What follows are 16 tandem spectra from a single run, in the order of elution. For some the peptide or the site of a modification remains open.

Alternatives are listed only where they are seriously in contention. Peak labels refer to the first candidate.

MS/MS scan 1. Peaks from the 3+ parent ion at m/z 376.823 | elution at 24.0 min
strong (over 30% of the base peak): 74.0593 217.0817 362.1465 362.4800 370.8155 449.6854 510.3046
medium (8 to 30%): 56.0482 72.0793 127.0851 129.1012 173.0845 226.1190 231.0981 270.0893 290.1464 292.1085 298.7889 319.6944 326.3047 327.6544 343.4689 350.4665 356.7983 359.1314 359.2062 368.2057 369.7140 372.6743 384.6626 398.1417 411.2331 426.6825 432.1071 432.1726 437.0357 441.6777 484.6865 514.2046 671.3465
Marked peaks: no assignments
Likeliest peptide: unknown
Precursor neutral mass: 1127.447 Da

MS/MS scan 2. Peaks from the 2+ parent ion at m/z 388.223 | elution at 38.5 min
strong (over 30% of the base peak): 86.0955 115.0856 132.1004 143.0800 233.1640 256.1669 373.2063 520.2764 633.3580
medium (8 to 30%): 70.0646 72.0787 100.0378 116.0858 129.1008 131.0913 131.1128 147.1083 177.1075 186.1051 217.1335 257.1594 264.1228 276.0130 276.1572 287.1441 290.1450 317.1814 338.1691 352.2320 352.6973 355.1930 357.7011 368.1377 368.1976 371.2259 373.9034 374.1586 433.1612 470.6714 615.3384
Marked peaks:
y2 +EK: 276.1572
y3 +P: 373.2063
y4 +F: 520.2764
y5 +L: 633.3580
y5 2+: 317.1814
y6 2+ +A: 352.6973
b2 +AA: 143.0800
b3 +L: 256.1669
y1-H2O: 129.1008
y3-H2O: 355.1930
y5-H2O: 615.3384
a2: 115.0856
imm(P): 70.0646
imm(L/I): 86.0955
Likeliest peptide: AALFPEK, confident, 98%
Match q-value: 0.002; Organism: Haloferax mediterranei; Precursor neutral mass: 774.431 Da

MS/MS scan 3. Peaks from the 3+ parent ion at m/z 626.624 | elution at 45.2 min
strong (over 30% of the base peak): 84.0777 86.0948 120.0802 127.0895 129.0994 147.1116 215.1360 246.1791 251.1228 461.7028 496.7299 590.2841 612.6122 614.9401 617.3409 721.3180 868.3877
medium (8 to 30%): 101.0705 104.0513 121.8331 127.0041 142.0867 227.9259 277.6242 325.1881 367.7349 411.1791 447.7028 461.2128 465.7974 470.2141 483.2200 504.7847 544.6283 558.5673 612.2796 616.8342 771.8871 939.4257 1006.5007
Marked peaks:
y1 +K: 147.1116
y5: 590.2841
y6 +M: 721.3180
y7 +F: 868.3877
b8: 939.4257
b8 2+: 470.2141
b7-NH3 2+: 411.1791
b8-H2O 2+: 461.2128
b8-NH3 2+: 461.7028
b9-H2O 2+: 496.7299
imm(L/I): 86.0948
imm(Q): 101.0705
imm(M): 104.0513
imm(F): 120.0802
Likeliest peptide: LGHDEDK[+43.0058]TAFMEDAQK, unlikely, 35% or something unlisted, likely, 65%
Precursor neutral mass: 1876.850 Da

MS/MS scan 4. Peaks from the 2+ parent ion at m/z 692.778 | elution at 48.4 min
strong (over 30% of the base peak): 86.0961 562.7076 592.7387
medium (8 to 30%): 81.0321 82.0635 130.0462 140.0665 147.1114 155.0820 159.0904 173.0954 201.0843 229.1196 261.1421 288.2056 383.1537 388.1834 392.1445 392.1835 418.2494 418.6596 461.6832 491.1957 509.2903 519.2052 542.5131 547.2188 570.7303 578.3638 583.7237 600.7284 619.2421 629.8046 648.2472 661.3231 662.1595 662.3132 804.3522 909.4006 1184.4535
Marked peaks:
y2 +IE: 261.1421
y11: 1184.4535
b2 +AE: 201.0843
a2: 173.0954
imm(L/I): 86.0961
Likeliest peptide: AEPGADSTEIDIE plus a calcium ion in place of two protons (+37.947 Da), site not determined, possible, 40% or something unlisted, possible, 60%
Precursor neutral mass: 1383.541 Da

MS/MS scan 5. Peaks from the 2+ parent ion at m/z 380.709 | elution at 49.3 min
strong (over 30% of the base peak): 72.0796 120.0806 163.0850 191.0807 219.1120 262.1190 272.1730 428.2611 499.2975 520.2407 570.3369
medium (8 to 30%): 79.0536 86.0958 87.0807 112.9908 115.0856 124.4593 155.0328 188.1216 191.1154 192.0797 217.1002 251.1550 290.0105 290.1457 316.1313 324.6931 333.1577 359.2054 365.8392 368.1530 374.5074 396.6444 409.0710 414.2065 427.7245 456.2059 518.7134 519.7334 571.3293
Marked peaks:
y2 +PR: 272.1730
y4 +GV: 428.2611
y5 +A: 499.2975
y6 +A: 570.3369
b1 +[+43.0058]-F: 191.0807
b2 +A: 262.1190
b3 +A: 333.1577
a1: 163.0850
imm(V): 72.0796
imm(F): 120.0806
Likeliest peptide: [+43.0058]-FAAGVPR, probable, 85% or something unlisted, unlikely, 15%
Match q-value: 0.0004; Organism: Haloferax mediterranei; Precursor neutral mass: 759.403 Da

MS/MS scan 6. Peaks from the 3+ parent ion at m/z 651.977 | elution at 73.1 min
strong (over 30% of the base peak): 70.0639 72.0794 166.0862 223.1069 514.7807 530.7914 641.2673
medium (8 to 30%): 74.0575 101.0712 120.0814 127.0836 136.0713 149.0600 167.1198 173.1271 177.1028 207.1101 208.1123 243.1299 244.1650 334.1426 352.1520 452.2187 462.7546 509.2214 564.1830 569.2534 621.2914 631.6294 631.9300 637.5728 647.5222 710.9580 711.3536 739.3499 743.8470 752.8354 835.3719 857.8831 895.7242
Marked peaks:
y1 +F: 166.0862
y2 +G: 223.1069
y3 +E: 352.1520
b5: 569.2534
b7 +VA: 739.3499
b9 2+ +YD: 509.2214
y3-H2O: 334.1426
b14-NH3 2+: 743.8470
b16-NH3 2+: 857.8831
imm(V): 72.0794
imm(Q): 101.0712
imm(F): 120.0814
Likeliest peptide: TC[+57.0215]HGIVAYDVQTGTVEGF, likely, 80% or something unlisted, unlikely, 20%
Precursor neutral mass: 1952.909 Da

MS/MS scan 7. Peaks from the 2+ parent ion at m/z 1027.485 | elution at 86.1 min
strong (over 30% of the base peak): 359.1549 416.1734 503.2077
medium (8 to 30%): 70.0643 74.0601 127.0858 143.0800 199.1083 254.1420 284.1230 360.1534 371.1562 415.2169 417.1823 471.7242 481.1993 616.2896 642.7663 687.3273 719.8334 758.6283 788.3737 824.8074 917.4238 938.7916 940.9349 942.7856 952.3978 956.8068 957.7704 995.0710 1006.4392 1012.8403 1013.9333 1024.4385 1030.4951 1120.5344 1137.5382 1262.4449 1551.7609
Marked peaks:
y3 +PEN: 359.1549
y4 +G: 416.1734
y5 +S: 503.2077
y6 +L: 616.2896
y7 +A: 687.3273
y8 +T: 788.3737
y9 +E: 917.4238
y10 +I: 1030.4951
b11: 1137.5382
b15: 1551.7609
b10-H2O: 1006.4392
internal-GPE: 284.1230
internal-SGPE: 371.1562
internal-IETA: 415.2169
imm(P): 70.0643
imm(T): 74.0601
Likeliest peptide: NIGESSYSSVIETALSGPEN, probable, 90%
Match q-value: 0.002; Precursor neutral mass: 2052.955 Da

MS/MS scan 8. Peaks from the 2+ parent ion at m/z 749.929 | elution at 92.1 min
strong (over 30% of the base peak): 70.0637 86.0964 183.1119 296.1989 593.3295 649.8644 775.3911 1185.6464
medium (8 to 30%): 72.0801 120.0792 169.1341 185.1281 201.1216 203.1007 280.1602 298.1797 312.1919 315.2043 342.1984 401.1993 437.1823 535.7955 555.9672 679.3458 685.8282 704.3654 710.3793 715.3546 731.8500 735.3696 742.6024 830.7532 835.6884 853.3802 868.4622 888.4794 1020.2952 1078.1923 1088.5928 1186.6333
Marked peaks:
y6: 704.3654
y7 +A: 775.3911
y8 +I: 888.4794
y10 +TV: 1088.5928
y11 +P: 1185.6464
y11 2+: 593.3295
y12 2+ +L: 649.8644
b2 +VT: 201.1216
y10-H2O 2+: 535.7955
b2-H2O: 183.1119
b3-H2O: 296.1989
internal-IA: 185.1281
internal-TLP: 312.1919
internal-ELGT: 401.1993
imm(P): 70.0637
imm(V): 72.0801
imm(L/I): 86.0964
Likeliest peptide: VTLPTVIAEELGTR, probable, 90%
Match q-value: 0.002; Organism: Haloferax mediterranei; Precursor neutral mass: 1497.843 Da

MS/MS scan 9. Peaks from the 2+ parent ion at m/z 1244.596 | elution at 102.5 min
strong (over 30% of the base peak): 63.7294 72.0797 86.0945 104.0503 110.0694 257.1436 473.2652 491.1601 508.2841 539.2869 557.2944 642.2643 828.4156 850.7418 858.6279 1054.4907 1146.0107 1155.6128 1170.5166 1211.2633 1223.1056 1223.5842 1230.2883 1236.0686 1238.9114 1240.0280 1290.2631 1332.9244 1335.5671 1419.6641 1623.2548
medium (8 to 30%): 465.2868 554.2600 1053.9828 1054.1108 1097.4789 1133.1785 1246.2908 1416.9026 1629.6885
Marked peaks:
y9: 1054.4907
y12 +LHD: 1419.6641
y14 2+ +VH: 828.4156
b5: 557.2944
b5-H2O: 539.2869
prec-NH3 2+: 1236.0686
imm(V): 72.0797
imm(L/I): 86.0945
imm(H): 110.0694
Likeliest peptide: [+43.0058]-ADITLFEVHLHDGFEFSPTNR, unlikely, 25% or something unlisted, likely, 75%
Precursor neutral mass: 2487.177 Da

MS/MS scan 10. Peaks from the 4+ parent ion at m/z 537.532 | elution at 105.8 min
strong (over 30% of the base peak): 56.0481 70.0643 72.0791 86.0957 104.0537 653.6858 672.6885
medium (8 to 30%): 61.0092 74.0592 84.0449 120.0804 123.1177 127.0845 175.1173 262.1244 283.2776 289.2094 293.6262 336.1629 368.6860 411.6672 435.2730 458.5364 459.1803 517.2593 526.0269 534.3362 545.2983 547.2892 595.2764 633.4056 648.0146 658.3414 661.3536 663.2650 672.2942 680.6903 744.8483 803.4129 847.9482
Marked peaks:
y1 +R: 175.1173
y3 +LF: 435.2730
y4 +V: 534.3362
y5 +V: 633.4056
y17 3+: 653.6858
y18 3+ +G: 672.6885
imm(P): 70.0643
imm(V): 72.0791
imm(T): 74.0592
imm(Q-NH3): 84.0449
imm(L/I): 86.0957
imm(M): 104.0537
imm(F): 120.0804
Likeliest peptide: MGPSHDTVVLPQTLVVLFR with a calcium ion in place of two protons (+37.947 Da); the site is not settled, possible, 40% or something unlisted, possible, 60%
Precursor neutral mass: 2146.099 Da

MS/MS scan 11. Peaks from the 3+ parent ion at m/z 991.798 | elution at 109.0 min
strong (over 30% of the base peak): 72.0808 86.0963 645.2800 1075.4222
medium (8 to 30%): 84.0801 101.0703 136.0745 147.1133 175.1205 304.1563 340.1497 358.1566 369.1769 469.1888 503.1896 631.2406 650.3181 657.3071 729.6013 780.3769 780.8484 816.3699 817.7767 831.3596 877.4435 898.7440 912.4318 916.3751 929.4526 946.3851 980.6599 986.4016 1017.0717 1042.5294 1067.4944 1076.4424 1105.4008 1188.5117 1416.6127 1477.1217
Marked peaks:
y1 +R: 175.1205
y2 +E: 304.1563
y6: 831.3596
y7 +D: 946.3851
y8 +E: 1075.4222
y9 +L: 1188.5117
y11 +DL: 1416.6127
b3 +EVE: 358.1566
b6 +ESA: 645.2800
b7 +K[+43.0058]: 816.3699
b8 +I: 929.4526
b9 +I: 1042.5294
b3-H2O: 340.1497
b4-H2O: 469.1888
b8-NH3: 912.4318
internal-QC[+57.0215]VD: 503.1896
imm(V): 72.0808
imm(L/I): 86.0963
imm(Q): 101.0703
Likeliest peptide: EVEESAK[+43.0058]IIQQC[+57.0215]VDLLEDWPEDER, probable, 90%
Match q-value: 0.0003; Organism: Haloferax mediterranei; Precursor neutral mass: 2972.372 Da

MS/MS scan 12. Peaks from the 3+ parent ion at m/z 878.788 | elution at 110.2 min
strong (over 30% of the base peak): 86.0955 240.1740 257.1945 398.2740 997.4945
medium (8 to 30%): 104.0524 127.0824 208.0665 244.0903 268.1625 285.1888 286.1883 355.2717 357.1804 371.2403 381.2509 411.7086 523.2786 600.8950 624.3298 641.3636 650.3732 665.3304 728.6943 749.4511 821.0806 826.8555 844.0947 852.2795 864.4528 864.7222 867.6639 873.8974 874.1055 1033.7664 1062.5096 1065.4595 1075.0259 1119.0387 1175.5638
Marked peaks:
y3 +PVR: 371.2403
y6 +AAH: 650.3732
y7 +V: 749.4511
y19 2+: 997.4945
y21 2+ +NE: 1119.0387
y22 2+ +I: 1175.5638
b2 +K[+43.0058]L: 285.1888
b3 +I: 398.2740
b5 +NE: 641.3636
b2-NH3: 268.1625
b3-NH3: 381.2509
b5-NH3: 624.3298
a2: 257.1945
imm(L/I): 86.0955
imm(M): 104.0524
Likeliest peptide: K[+43.0058]LINEPSAVVDEMLDGMVAAHPVR, possible, 40% or something unlisted, possible, 60%
Precursor neutral mass: 2633.342 Da

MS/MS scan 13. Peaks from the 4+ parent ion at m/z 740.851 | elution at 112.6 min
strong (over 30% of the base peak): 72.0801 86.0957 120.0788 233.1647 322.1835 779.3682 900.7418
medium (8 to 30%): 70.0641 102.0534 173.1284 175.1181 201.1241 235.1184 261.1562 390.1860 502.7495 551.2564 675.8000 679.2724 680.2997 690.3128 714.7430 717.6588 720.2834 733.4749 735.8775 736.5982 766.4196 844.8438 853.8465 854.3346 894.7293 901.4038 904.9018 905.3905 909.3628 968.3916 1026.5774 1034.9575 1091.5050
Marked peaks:
y1 +R: 175.1181
y2 +F: 322.1835
y4 +ND: 551.2564
y5 +E: 680.2997
y6 +V: 779.3682
y6 2+: 390.1860
y13 2+: 853.8465
y22 3+: 900.7418
b2 +LF: 261.1562
b7: 766.4196
b9 +LF: 1026.5774
b17 2+: 1034.9575
b18 2+ +I: 1091.5050
y13-H2O 2+: 844.8438
y14-H2O 2+: 909.3628
a2: 233.1647
prec-NH3 4+: 736.5982
internal-LS-CO: 173.1284
internal-LS: 201.1241
internal-PH: 235.1184
imm(P): 70.0641
imm(V): 72.0801
imm(L/I): 86.0957
imm(E): 102.0534
imm(F): 120.0788
Likeliest peptide: LFPHALSLFVEPEYEEEIVENDFR and a potassium ion in place of a proton (+37.956 Da), position not fixed by the fragments, possible, 40% or something unlisted, possible, 60%
Precursor neutral mass: 2959.375 Da

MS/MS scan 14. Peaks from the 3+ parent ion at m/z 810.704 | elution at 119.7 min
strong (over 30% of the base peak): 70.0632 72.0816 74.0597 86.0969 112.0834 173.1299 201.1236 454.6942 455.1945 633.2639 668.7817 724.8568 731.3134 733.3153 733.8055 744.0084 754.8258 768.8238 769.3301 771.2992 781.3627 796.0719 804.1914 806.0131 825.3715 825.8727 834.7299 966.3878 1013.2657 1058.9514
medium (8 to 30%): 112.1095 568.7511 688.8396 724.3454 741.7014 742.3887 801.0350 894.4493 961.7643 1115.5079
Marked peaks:
y6: 724.3454
y7 +G: 781.3627
y8 +L: 894.4493
y13 2+: 731.3134
y20 2+: 1058.9514
y21 2+ +L: 1115.5079
b2 +SL: 201.1236
a2: 173.1299
imm(V): 72.0816
imm(L/I): 86.0969
Likeliest peptide: SLLGQAQGDVEEAEALGAEFMAR plus a calcium ion in place of two protons (+37.947 Da), site not determined, possible, 40% or something unlisted, possible, 60%
Precursor neutral mass: 2429.090 Da

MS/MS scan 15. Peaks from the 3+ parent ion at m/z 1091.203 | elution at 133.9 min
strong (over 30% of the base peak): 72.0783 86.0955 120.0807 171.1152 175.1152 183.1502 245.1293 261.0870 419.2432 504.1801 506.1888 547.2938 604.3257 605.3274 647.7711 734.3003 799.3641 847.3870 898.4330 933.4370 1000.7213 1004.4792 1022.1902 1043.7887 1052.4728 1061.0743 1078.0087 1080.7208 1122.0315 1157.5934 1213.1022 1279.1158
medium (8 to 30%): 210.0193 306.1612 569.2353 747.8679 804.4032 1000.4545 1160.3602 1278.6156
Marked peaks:
y2 +MR: 306.1612
y3 +I: 419.2432
y5 +GA: 547.2938
y6 +G: 604.3257
y8 +EA: 804.4032
y9 +E: 933.4370
y10 +A: 1004.4792
y24 2+: 1213.1022
b5: 506.1888
b7 +VE: 734.3003
b8 +I: 847.3870
imm(V): 72.0783
imm(L/I): 86.0955
Likeliest peptide: STMADVEIPEGMVGLDVPLQ[+0.9840]ALAEEAGGAIMR, likely, 75% or something unlisted, unlikely, 25%
Precursor neutral mass: 3270.587 Da

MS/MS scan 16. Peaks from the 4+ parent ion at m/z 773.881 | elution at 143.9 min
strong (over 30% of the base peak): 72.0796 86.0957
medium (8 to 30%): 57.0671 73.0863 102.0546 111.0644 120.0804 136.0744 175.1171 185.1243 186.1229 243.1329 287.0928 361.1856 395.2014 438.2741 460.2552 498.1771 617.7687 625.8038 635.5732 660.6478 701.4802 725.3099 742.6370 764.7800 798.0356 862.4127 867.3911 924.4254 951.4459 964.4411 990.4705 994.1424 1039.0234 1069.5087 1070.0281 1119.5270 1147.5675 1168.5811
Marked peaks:
y1 +R: 175.1171
y3 +GE: 361.1856
y4 +V: 460.2552
y7 +C[+57.0215]EL: 862.4127
y10 +TAI: 1147.5675
y18 2+: 990.4705
y20 2+ +SA: 1069.5087
y22 2+ +VV: 1168.5811
b2 +IE: 243.1329
imm(V): 72.0796
imm(L/I): 86.0957
imm(E): 102.0546
Likeliest peptide: IEEGDNVVVSAPAVAEDLVTAIC[+57.0215]ELVGER + a calcium ion in place of two protons (+37.947 Da) (site open), possible, 40% or something unlisted, possible, 60%
Precursor neutral mass: 3091.495 Da

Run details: The sample was prepared from Haloferax mediterranei ATCC 33500. Sample details: strain: R-4 (ATCC 33500); material: membrane fraction (detergent micelles); genotype: wild type; treatment: anaerobic with 50 mM nitrate (denitrifying); time: 6 days anaerobic incubation; medium: 20% salt water with 0.5% yeast extract; extract: Triton X-100 solubilised membrane proteins; method: reversed-phase peptide LC, positive ESI QTOF, Auto MS/MS. The digesting enzyme was trypsin. Fragmentation: CID.